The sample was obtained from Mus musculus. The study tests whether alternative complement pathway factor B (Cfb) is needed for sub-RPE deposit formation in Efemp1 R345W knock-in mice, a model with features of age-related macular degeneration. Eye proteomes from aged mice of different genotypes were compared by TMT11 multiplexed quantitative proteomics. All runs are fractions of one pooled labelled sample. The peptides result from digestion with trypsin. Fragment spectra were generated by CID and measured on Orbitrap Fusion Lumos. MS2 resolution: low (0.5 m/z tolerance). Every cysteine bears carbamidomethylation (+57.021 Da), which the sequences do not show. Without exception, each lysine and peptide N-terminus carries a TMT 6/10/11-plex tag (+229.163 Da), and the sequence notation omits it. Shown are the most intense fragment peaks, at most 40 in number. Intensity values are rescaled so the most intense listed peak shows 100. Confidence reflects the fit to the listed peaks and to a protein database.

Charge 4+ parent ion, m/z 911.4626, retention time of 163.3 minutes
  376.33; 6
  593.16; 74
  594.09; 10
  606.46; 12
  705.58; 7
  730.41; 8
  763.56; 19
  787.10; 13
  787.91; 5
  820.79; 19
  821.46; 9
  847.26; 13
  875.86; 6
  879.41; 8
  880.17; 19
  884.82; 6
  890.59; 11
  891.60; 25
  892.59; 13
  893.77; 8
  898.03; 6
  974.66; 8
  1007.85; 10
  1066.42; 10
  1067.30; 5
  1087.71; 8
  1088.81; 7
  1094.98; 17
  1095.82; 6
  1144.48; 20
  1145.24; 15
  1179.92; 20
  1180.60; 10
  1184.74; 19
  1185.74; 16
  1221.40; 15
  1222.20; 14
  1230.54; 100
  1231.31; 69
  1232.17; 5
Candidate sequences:
- SPSW[+31.9898]ISASM[+15.9949]TEPLEHAEGVATPPVGEVTEK (confidence 0.25)
- SP[+15.9949]SW[+31.9898]ISASMTEPLEHAEGVATPPVGEVTEK (confidence 0.10)
The peaks do not settle the modification site.
Precursor neutral mass: 3641.821 Da
Fragment matches (best match): 376.33 is y1 +K, 606.46 is y3 +TE, 705.58 is y4 +V, 891.60 is y6 +GE, 1087.71 is y8 +PV, 1184.74 is y9 +P, 593.16 is y9^2+, 821.46 is y14^2+, 1066.42 is b17^2+, 1144.48 is b19^2+ +GV, 1179.92 is b20^2+ +A, 1230.54 is b21^2+ +T, 1221.40 is b21-H2O^2+, 1094.98 is b18^2+ or y19^2+, 892.59 is y6 13C, 1185.74 is y9 13C